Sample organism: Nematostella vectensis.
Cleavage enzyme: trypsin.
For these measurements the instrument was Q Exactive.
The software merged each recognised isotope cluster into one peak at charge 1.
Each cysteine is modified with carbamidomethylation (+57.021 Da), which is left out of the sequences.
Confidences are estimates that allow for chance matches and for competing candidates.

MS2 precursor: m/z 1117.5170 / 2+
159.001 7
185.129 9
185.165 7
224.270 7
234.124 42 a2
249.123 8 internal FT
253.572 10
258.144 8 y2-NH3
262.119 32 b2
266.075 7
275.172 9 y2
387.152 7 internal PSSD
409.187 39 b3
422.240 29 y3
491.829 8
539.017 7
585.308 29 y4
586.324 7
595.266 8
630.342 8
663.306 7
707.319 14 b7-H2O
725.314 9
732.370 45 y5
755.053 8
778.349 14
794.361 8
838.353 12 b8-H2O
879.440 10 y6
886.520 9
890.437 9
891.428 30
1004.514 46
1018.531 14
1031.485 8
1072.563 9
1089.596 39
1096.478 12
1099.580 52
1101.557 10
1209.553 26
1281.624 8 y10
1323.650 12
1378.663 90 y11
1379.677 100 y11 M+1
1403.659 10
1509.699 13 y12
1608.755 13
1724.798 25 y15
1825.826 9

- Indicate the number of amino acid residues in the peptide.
  It has 19 residues.

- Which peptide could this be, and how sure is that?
  NFFTGGTMPSSDLFFYFQK (near certain)

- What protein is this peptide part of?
  (S)-coclaurine-N-methyltransferase (NEMVEDRAFT_v1g237881, A7RFL5), residues 244 to 262.

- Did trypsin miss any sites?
  Count: 0.

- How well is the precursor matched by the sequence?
  Against the calculated m/z of 1117.5168, the error is +0.2 ppm.